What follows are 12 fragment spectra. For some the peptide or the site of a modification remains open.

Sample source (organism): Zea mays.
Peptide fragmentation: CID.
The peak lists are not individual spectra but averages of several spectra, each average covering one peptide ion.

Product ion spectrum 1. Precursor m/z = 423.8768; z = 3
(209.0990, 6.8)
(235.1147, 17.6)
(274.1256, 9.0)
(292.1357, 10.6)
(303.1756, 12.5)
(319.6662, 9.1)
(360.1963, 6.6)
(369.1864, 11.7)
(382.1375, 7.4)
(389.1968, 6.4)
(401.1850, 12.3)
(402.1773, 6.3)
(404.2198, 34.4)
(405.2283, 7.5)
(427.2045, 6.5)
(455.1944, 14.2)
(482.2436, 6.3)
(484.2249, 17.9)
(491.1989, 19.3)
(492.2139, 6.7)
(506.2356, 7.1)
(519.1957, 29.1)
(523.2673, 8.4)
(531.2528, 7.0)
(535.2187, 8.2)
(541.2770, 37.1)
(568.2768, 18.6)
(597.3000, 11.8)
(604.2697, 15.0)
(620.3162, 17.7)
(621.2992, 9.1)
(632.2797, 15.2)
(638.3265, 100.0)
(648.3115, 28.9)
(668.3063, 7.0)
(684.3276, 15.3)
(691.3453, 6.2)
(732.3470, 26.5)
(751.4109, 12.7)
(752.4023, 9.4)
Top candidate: HAM(+15.99)YLPHTAGR [99%]
Assignments:
| m/z | ion |
|---|---|
| 303.1756 | y3 |
| 404.2198 | y4 |
| 541.2770 | y5 |
| 638.3265 | y6 |
| 319.6662 | y6++ |
| 751.4109 | y7 |
| 531.2528 | y9++ |
| 209.0990 | b2 |
| 519.1957 | b4 |
| 632.2797 | b5 |
| 484.2249 | b8++ |
| 523.2673 | y5-H2O |
| 620.3162 | y6-H2O |
| 621.2992 | y6-NH3 |
| 292.1357 | b3-CH4SO |
| 455.1944 | b4-CH4SO |
| 568.2768 | b5-CH4SO |
| 491.1989 | a4 |
| 235.1147 | PH internal |
| 382.1375 | AM(+15.99)Y internal |
| 405.2283 | y4 M+1 |
| 752.4023 | y7 M+1 |

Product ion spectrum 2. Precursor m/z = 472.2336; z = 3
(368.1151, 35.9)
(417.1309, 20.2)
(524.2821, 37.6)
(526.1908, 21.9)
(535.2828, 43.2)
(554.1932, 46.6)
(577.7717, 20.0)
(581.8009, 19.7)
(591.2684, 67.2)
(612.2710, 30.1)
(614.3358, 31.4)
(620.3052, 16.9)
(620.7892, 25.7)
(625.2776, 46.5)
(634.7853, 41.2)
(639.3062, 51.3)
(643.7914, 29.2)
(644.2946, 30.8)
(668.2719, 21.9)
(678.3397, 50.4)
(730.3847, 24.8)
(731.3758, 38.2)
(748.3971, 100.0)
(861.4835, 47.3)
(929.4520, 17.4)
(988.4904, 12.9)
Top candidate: HDDWIGRPFGSK [99%]
Assignments:
| m/z | ion |
|---|---|
| 535.2828 | y5 |
| 748.3971 | y7 |
| 861.4835 | y8 |
| 524.2821 | y9++ |
| 581.8009 | y10++ |
| 639.3062 | y11++ |
| 368.1151 | b3 |
| 554.1932 | b4 |
| 591.2684 | b10++ |
| 634.7853 | b11++ |
| 730.3847 | y7-H2O |
| 731.3758 | y7-NH3 |
| 526.1908 | a4 |
| 417.1309 | DDW internal |

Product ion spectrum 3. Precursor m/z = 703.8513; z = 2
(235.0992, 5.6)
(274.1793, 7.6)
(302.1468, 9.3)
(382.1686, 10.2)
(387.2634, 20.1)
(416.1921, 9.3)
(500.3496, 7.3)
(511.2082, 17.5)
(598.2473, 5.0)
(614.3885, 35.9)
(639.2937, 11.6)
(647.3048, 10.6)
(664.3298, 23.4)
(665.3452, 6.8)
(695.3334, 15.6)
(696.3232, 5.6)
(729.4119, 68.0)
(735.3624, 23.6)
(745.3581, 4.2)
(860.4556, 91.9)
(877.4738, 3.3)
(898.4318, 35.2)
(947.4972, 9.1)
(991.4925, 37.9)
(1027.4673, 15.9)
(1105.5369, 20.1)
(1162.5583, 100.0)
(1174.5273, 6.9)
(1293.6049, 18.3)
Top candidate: IMGNMMDNILVR [99%]
Assignments:
| m/z | ion |
|---|---|
| 274.1793 | y2 |
| 387.2634 | y3 |
| 500.3496 | y4 |
| 614.3885 | y5 |
| 729.4119 | y6 |
| 860.4556 | y7 |
| 991.4925 | y8 |
| 1105.5369 | y9 |
| 1162.5583 | y10 |
| 1293.6049 | y11 |
| 647.3048 | y11++ |
| 302.1468 | b3 |
| 416.1921 | b4 |
| 695.3334 | precursor-NH3++ |

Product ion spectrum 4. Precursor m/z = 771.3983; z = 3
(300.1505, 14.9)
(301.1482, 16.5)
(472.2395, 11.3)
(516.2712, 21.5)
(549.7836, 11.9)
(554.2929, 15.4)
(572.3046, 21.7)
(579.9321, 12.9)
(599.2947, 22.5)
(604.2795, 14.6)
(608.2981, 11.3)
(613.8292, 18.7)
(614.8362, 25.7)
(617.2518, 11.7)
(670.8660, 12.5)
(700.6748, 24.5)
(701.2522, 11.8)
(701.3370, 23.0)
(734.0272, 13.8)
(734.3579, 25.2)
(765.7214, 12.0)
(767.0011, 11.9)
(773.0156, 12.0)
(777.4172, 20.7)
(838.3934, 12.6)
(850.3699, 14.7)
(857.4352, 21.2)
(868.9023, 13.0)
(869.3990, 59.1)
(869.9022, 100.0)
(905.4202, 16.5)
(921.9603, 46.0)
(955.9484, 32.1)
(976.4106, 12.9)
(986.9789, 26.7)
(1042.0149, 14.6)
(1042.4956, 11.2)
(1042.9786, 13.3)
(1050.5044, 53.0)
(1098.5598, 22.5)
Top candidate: IVEQEC(+57.02)VDIKPGSEIVSGPQK [90%]
Assignments:
| m/z | ion |
|---|---|
| 516.2712 | y5 |
| 1098.5598 | y11 |
| 549.7836 | y11++ |
| 613.8292 | y12++ |
| 777.4172 | y15++ |
| 857.4352 | y16++ |
| 921.9603 | y17++ |
| 1050.5044 | y19++ |
| 700.6748 | y19+++ |
| 599.2947 | b5 |
| 765.7214 | precursor-NH3+++ |

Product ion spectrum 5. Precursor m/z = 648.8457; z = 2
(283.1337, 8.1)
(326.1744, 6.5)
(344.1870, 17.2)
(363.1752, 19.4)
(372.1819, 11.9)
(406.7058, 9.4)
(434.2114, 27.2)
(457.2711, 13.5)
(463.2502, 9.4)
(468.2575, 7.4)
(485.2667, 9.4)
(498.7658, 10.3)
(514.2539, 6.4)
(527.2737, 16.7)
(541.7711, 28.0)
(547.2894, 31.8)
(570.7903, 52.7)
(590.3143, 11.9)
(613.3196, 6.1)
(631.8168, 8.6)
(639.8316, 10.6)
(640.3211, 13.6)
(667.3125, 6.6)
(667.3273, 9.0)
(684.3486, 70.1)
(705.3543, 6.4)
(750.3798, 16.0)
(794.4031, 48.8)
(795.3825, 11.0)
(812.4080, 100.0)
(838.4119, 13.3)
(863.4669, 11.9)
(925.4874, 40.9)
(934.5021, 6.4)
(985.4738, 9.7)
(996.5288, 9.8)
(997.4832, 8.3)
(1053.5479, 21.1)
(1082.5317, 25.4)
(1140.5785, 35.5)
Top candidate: GVSGAIQHLAGMR [99%]
Assignments:
| m/z | ion |
|---|---|
| 363.1752 | y3 |
| 434.2114 | y4 |
| 547.2894 | y5 |
| 684.3486 | y6 |
| 812.4080 | y7 |
| 406.7058 | y7++ |
| 925.4874 | y8 |
| 463.2502 | y8++ |
| 996.5288 | y9 |
| 498.7658 | y9++ |
| 1053.5479 | y10 |
| 527.2737 | y10++ |
| 1140.5785 | y11 |
| 570.7903 | y11++ |
| 372.1819 | b5 |
| 485.2667 | b6 |
| 613.3196 | b7 |
| 750.3798 | b8 |
| 863.4669 | b9 |
| 934.5021 | b10 |
| 667.3273 | y6-NH3 |
| 795.3825 | y7-NH3 |
| 283.1337 | b4-H2O |
| 344.1870 | a5 |
| 457.2711 | a6 |
| 639.8316 | precursor-H2O++ |
| 640.3211 | precursor-NH3++ |

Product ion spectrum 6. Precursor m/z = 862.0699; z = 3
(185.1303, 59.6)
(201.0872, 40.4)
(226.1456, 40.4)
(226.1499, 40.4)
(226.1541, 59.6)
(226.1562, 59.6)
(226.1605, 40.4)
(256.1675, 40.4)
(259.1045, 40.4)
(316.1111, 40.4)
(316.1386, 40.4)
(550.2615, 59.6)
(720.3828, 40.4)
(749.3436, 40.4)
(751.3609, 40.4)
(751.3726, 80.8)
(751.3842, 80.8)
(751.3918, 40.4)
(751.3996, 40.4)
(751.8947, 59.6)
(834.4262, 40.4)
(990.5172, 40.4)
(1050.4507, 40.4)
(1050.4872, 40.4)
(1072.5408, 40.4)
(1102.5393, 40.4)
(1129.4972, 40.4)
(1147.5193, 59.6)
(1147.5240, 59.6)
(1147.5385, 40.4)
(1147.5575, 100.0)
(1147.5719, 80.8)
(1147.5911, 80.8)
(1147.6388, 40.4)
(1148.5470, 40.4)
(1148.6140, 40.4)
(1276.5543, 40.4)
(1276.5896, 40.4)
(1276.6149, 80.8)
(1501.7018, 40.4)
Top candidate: LAAADEAYYDPKEPSENGIGGGFGR [90%]
Assignments:
| m/z | ion |
|---|---|
| 550.2615 | y6 |
| 720.3828 | y8 |
| 834.4262 | y9 |
| 1050.4872 | y11 |
| 1147.5575 | y12 |
| 1276.5896 | y13 |
| 1501.7018 | y15 |
| 751.3726 | y15++ |
| 1129.4972 | y21++ |
| 185.1303 | b2 |
| 256.1675 | b3 |
| 316.1111 | ADE internal |

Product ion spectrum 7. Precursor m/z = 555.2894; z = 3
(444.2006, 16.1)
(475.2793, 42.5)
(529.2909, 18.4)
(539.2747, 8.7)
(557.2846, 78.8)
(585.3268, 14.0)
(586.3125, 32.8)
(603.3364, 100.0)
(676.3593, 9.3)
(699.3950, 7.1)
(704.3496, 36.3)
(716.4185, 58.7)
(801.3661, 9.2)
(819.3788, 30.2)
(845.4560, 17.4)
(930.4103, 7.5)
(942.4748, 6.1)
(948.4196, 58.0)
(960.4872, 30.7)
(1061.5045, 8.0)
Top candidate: KDEAIFN(+0.98)EIQSQLK [99%]
Assignments:
| m/z | ion |
|---|---|
| 475.2793 | y4 |
| 603.3364 | y5 |
| 716.4185 | y6 |
| 845.4560 | y7 |
| 960.4872 | y8 |
| 444.2006 | b4 |
| 557.2846 | b5 |
| 704.3496 | b6 |
| 819.3788 | b7 |
| 948.4196 | b8 |
| 1061.5045 | b9 |
| 585.3268 | y5-H2O |
| 586.3125 | y5-NH3 |
| 699.3950 | y6-NH3 |
| 942.4748 | y8-H2O |
| 539.2747 | b5-H2O |
| 801.3661 | b7-H2O |
| 930.4103 | b8-H2O |
| 529.2909 | a5 |
| 676.3593 | a6 |

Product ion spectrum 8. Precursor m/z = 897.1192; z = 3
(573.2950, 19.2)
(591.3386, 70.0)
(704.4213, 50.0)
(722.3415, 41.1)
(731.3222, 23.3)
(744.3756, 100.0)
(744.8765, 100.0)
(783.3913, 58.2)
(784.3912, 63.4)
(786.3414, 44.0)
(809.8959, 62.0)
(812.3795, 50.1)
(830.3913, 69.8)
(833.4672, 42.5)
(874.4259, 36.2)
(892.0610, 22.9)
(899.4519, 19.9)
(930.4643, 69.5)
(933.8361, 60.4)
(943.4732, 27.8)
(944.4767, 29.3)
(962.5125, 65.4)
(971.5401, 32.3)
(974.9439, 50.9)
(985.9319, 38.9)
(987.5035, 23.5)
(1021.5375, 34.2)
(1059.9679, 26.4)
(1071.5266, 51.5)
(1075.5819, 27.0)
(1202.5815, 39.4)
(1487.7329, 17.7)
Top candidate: LDSWQTVIQMPEGEIEELPYALK [90%]
Assignments:
| m/z | ion |
|---|---|
| 591.3386 | y5 |
| 704.4213 | y6 |
| 833.4672 | y7 |
| 962.5125 | y8 |
| 1075.5819 | y9 |
| 1487.7329 | y13 |
| 744.3756 | y13++ |
| 809.8959 | y14++ |
| 930.4643 | y16++ |
| 731.3222 | b6 |
| 830.3913 | b7 |
| 943.4732 | b8 |
| 1071.5266 | b9 |
| 1202.5815 | b10 |
| 944.4767 | y8-H2O |
| 812.3795 | b7-H2O |
| 744.8765 | y13++ M+1 |

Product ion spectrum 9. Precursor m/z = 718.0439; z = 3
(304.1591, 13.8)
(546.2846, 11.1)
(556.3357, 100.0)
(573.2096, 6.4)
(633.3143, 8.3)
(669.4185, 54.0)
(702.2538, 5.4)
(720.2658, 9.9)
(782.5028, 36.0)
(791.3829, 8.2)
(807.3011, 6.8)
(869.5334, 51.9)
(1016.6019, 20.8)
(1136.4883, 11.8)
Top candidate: GVFLESGTSEEFSLLPQLAK [90%]
Assignments:
| m/z | ion |
|---|---|
| 556.3357 | y5 |
| 669.4185 | y6 |
| 782.5028 | y7 |
| 869.5334 | y8 |
| 1016.6019 | y9 |
| 304.1591 | b3 |
| 546.2846 | b5 |
| 633.3143 | b6 |
| 791.3829 | b8 |
| 1136.4883 | b11 |

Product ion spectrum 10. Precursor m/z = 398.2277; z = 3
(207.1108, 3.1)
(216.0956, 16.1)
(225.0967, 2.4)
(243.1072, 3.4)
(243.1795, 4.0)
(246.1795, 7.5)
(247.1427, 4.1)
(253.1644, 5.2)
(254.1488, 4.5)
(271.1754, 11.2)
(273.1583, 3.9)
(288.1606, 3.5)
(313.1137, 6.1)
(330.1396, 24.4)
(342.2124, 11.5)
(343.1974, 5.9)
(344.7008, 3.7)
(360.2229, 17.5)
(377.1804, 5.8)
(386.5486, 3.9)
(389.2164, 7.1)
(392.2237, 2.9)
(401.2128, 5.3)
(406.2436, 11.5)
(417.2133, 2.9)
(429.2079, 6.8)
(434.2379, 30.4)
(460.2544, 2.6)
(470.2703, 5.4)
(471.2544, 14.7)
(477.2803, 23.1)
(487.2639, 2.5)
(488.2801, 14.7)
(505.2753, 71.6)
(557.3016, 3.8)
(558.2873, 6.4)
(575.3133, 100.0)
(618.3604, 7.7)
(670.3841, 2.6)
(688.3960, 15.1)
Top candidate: KAAYALSQNVK [99%]
Assignments:
| m/z | ion |
|---|---|
| 246.1795 | y2 |
| 360.2229 | y3 |
| 488.2801 | y4 |
| 575.3133 | y5 |
| 288.1606 | y5++ |
| 688.3960 | y6 |
| 344.7008 | y6++ |
| 271.1754 | b3 |
| 434.2379 | b4 |
| 505.2753 | b5 |
| 618.3604 | b6 |
| 342.2124 | y3-H2O |
| 343.1974 | y3-NH3 |
| 470.2703 | y4-H2O |
| 471.2544 | y4-NH3 |
| 557.3016 | y5-H2O |
| 558.2873 | y5-NH3 |
| 670.3841 | y6-H2O |
| 253.1644 | b3-H2O |
| 254.1488 | b3-NH3 |
| 487.2639 | b5-H2O |
| 243.1795 | a3 |
| 406.2436 | a4 |
| 477.2803 | a5 |
| 392.2237 | precursor-H2O+++ |
| 216.0956 | SQ internal |
| 243.1072 | QN internal |
| 330.1396 | SQN internal |
| 377.1804 | AAYA internal |
| 429.2079 | SQNV internal |

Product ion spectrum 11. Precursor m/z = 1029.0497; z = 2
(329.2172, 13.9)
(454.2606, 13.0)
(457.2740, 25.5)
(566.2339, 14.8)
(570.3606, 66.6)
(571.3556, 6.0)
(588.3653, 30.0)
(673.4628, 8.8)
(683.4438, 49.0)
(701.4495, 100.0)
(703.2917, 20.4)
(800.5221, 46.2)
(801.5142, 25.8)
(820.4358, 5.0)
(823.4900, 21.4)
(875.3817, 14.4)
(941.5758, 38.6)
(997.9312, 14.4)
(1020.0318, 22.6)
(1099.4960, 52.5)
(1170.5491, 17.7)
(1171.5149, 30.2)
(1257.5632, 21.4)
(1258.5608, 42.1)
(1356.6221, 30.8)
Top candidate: IIFLTLVSAPEGIHC(+57.02)VC(+57.02)K [90%]
Assignments:
| m/z | ion |
|---|---|
| 566.2339 | y4 |
| 703.2917 | y5 |
| 1099.4960 | y9 |
| 1170.5491 | y10 |
| 1257.5632 | y11 |
| 1356.6221 | y12 |
| 588.3653 | b5 |
| 701.4495 | b6 |
| 800.5221 | b7 |
| 570.3606 | b5-H2O |
| 683.4438 | b6-H2O |
| 673.4628 | a6 |
| 1020.0318 | precursor-H2O++ |
| 571.3556 | b5-H2O M+1 |
| 801.5142 | b7 M+1 |

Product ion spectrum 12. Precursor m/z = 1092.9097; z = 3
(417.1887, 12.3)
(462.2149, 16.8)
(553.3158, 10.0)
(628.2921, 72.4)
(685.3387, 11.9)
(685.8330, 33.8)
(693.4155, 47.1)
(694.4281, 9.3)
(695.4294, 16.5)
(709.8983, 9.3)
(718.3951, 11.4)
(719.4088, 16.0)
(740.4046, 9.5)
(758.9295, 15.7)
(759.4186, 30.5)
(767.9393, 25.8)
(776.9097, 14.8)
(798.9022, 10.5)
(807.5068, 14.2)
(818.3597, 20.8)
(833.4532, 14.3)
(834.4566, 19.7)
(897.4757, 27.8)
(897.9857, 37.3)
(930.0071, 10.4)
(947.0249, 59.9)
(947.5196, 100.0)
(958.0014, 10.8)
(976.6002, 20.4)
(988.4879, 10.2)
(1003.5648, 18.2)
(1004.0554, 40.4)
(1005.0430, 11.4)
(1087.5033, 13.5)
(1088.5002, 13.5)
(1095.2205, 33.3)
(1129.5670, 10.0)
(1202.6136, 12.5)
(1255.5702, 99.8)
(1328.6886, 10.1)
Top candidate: LGGIPVGVIAVETQTVM(+15.99)QVIPADPGQLDSAER [60%]
Assignments:
| m/z | ion |
|---|---|
| 462.2149 | y4 |
| 1087.5033 | y10 |
| 1255.5702 | y12 |
| 628.2921 | y12++ |
| 693.4155 | b8 |
| 976.6002 | b11 |
| 694.4281 | b8 M+1 |
| 1088.5002 | y10 M+1 |